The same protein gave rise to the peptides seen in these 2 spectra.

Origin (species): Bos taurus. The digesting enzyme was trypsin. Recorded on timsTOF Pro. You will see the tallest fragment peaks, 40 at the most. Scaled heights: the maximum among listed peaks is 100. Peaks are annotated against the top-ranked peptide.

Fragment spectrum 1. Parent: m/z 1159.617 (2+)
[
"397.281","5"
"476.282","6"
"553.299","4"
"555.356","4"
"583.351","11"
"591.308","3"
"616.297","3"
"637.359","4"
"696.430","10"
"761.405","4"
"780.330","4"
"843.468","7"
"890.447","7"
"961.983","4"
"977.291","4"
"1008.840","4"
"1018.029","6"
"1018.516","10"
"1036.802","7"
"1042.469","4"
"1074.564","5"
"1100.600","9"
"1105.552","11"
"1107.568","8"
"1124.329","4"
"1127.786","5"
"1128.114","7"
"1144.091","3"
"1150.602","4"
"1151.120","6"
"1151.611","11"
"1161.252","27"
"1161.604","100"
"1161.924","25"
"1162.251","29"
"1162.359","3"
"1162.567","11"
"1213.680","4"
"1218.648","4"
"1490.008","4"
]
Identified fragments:
583.351,b6
1105.552,y10
696.430,b7
1018.516,y9
1100.600,b11
843.468,b8
890.447,y8
476.282,y4
1151.120,prec-NH3 2+
1018.029,y19 2+
1074.564,y20 2+
397.281,b4
761.405,y7
1150.602,prec-H2O 2+
1218.648,y11
1213.680,b12
591.308,y5
Sequences that fit:
- GLLIGEIM[Oxidation]SAVLSQEGIDSLTR, high, 99%

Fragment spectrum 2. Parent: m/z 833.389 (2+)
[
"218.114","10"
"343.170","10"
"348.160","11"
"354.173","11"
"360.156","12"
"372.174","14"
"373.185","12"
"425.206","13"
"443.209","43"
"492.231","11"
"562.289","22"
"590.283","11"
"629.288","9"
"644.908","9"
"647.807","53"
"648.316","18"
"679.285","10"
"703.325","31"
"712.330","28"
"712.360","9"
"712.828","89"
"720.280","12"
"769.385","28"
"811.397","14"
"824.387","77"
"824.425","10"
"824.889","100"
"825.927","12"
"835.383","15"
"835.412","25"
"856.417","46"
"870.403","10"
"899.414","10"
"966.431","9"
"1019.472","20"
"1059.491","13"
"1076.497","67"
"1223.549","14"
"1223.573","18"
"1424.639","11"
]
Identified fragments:
824.889,prec-NH3 2+
824.387,prec-H2O 2+
1076.497,y9
647.807,y11 2+
856.417,y7
443.209,b4
703.325,y12-H2O 2+
769.385,y6
712.330,y12 2+
562.289,a5
1019.472,y8
1223.573,y10
372.174,b3
425.206,b4-H2O
590.283,b5
629.288,b6-H2O
966.431,b9-H2O
Sequences that fit:
- EIEAFGYSSSEYKR, high, 99%

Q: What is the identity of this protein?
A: Complement component 5 (C5, A0A0F6QMJ3).